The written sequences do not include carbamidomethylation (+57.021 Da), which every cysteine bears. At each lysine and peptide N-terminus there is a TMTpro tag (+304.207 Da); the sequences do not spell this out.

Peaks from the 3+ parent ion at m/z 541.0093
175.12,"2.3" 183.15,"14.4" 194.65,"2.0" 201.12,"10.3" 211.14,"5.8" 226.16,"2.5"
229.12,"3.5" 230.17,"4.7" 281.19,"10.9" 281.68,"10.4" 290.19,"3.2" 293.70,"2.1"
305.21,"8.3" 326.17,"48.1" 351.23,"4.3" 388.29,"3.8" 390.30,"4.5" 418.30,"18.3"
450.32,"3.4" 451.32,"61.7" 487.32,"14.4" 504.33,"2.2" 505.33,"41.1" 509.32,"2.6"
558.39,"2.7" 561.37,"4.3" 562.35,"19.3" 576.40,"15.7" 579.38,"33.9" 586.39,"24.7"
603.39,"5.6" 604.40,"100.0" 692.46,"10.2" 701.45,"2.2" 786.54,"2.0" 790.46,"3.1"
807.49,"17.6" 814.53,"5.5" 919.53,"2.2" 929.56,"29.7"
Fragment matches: [(451.32, "y1 +K"), (226.16, "y1++"), (579.38, "y2 +Q"), (290.19, "y2++"), (692.46, "y3 +L"), (807.49, "y4 +D"), (509.32, "y6++ +PI"), (418.30, "b1 +I"), (505.33, "b2 +S"), (604.40, "b3 +V"), (701.45, "b4 +P"), (814.53, "b5 +I"), (929.56, "b6 +D"), (561.37, "y2-H2O"), (562.35, "y2-NH3"), (281.68, "y2-NH3++"), (790.46, "y4-NH3"), (487.32, "b2-H2O"), (586.39, "b3-H2O"), (390.30, "a1"), (576.40, "a3"), (786.54, "a5"), (183.15, "internal-PI-CO"), (201.12, "internal-ID-CO"), (211.14, "internal-PI"), (229.12, "internal-ID"), (326.17, "internal-PID"), (305.21, "tag ion")]
Proposed peptides:
* ISVPIDLQK: very strong, 99%
Modifications: only the fixed ones
Bonds covered: 8 of 8
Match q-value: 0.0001
Protein: DNA primase small subunit (PRIM1, P49642)
Precursor neutral mass: 1620.006 Da
Residues whose order the peaks leave open: none

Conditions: Taxonomy: Homo sapiens. Conditions of this sample: material: Merkel cell carcinoma cells. The peptides result from digestion with trypsin. The instrument in this experiment was Orbitrap Eclipse; ions were fragmented by HCD.